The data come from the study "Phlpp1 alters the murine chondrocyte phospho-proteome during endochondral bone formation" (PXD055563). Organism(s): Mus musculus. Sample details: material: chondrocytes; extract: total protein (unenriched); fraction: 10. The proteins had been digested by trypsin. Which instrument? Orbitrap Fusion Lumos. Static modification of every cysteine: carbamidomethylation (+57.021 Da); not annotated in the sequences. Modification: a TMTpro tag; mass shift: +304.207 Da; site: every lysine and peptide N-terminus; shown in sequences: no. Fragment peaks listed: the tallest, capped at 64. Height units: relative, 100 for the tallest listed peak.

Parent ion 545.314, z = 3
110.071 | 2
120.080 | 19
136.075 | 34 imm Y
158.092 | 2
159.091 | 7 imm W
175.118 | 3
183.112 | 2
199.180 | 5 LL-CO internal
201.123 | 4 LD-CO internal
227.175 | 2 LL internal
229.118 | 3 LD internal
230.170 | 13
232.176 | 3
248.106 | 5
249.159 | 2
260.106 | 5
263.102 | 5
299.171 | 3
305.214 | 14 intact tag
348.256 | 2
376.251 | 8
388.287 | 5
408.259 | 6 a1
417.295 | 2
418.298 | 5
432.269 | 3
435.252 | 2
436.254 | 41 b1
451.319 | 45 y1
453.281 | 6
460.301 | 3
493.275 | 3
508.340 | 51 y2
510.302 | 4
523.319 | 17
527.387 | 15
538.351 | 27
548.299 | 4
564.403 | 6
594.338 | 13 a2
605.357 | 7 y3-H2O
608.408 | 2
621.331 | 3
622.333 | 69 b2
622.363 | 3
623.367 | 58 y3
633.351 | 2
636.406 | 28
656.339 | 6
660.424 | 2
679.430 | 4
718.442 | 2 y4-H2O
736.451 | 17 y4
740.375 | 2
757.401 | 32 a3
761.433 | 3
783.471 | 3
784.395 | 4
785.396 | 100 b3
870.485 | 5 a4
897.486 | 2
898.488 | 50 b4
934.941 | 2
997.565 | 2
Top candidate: MWYLLDGK 0.99
Modified residues: only the fixed ones
Formula: C65[13C]14H122N12[15N]4O18S
Calculated mass: 1632.9195 Da
Matched intensity: 70%
Bonds covered: 7 of 7
Protein: Large ribosomal subunit protein uL13m (Mrpl13, Q9D1P0)
Protein positions: 17-24
Organism: Mus musculus
Observed mass: 1632.920 Da
Order taken from the database: none